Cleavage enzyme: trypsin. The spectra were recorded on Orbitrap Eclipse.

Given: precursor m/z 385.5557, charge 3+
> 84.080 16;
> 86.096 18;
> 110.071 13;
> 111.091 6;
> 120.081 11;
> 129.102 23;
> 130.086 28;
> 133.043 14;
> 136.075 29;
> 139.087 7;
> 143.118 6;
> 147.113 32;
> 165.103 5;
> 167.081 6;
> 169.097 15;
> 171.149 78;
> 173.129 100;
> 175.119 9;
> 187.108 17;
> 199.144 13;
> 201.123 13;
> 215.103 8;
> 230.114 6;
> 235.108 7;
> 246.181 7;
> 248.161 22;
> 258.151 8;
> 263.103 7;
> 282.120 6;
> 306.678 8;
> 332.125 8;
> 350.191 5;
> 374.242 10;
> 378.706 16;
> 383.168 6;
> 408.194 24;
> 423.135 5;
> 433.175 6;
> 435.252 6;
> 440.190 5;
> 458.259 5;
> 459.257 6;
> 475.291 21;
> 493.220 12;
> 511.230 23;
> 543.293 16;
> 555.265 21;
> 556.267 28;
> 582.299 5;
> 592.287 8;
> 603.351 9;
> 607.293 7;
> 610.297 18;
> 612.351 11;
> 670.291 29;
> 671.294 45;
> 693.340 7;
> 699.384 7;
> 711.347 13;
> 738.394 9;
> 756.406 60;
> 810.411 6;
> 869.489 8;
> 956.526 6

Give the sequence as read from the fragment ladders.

The precursor ion (m/z 385.5557, charge 3+) has a neutral mass of 1153.645 Da.

y series, C-terminal residue first, counted from water plus a proton (19.018):
y1 147.113: +128.095 = K
y2 246.181: +99.068 = V
y(n) 374.242: +128.061 = a gap consistent with Q, or A + G
y(n) 475.291: +101.049 = T
y(n) 612.351: +137.060 = H
y(n) 699.384: +87.033 = S
y(n) 756.406: +57.022 = G
y(n) 869.489: +113.083 = L/I
y(n) 956.526: +87.037 = S
From the final y ion to the full peptide (MH+): 198.13 = possibly V + V

So far the sequence reads [gap 198.13]SLGSHT[gap 128.061]VK, with masses in place of the unread parts. Leu and Ile weigh the same, so both are written L.

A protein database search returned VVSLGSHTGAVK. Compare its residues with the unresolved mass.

- VV: calculated 198.137, observed 198.13
- GA: calculated 128.059, observed 128.061
Total: 1153.646 Da calculated, 1153.645 Da from the precursor.

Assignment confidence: high
Annotation:
147.113  y1
246.181  y2
374.242  y4
475.291  y5
612.351  y6
306.678  y6 2+
699.384  y7
350.191  y7 2+
756.406  y8
378.706  y8 2+
869.489  y9
435.252  y9 2+
956.526  y10
199.144  b2
129.102  y1-H2O
130.086  y1-NH3
458.259  y5-NH3
738.394  y8-H2O
171.149  a2
230.114  internal TGA
282.120  internal GSH
383.168  internal GSHT
84.080  immonium K-NH3
86.096  immonium L/I
110.071  immonium H